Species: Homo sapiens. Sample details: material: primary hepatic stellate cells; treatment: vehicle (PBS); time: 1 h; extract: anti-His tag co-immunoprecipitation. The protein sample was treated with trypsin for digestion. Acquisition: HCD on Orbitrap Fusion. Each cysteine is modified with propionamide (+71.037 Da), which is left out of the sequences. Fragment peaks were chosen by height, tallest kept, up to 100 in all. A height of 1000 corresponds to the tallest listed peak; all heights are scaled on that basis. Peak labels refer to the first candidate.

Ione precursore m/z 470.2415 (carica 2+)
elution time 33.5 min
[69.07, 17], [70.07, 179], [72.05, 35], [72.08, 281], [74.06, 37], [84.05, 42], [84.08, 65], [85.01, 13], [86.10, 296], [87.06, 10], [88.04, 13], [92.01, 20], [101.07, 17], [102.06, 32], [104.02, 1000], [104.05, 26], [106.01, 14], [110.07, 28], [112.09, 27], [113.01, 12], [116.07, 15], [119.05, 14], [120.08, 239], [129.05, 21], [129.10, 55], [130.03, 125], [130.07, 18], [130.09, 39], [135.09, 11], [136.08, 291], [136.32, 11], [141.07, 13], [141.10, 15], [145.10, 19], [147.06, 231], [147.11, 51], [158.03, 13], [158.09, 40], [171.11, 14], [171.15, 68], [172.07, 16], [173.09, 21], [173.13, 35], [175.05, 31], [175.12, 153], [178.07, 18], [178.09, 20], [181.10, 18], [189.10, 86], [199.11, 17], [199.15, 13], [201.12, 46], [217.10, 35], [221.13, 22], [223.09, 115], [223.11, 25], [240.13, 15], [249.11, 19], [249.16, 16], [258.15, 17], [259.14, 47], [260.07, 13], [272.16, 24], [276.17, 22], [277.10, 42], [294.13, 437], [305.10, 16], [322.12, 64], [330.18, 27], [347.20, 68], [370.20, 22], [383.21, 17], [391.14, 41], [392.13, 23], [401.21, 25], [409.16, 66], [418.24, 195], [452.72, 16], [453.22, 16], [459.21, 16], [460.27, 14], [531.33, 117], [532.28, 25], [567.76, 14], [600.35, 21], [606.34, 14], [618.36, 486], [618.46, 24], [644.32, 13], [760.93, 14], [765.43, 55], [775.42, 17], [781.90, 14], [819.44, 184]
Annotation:
mz,ion
175.12,y1+ +R
276.17,y2+ +T
347.20,y3+ +A
418.24,y4+ +A
531.33,y5+ +L
618.36,y6+ +S
765.43,y7+ +F
322.12,b2+ +CF
409.16,b3+ +S
158.09,y1-NH3+
259.14,y2-NH3+
330.18,y3-NH3+
401.21,y4-NH3+
600.35,y6-H2O+
391.14,b3-H2O+
147.06,a1+
294.13,a2+
145.10,int(AT-CO)
173.09,int(AT)
173.13,int(SL-CO)
201.12,int(SL)
272.16,int(SLA)
74.06,immonium T
86.10,immonium L/I
112.09,immonium R-NH3
120.08,immonium F
Putative peptide: CFSLAATR [0.99]
Molecular formula: C40H66N12O12S; Precursor error: +4.3 ppm; Share of listed intensity explained: 44%; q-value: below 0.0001; Source protein: Tropomodulin-3 (TMOD3, Q9NYL9); Protein's organism: Homo sapiens; Observed mass: 938.468 Da; Residues whose order the peaks leave open: none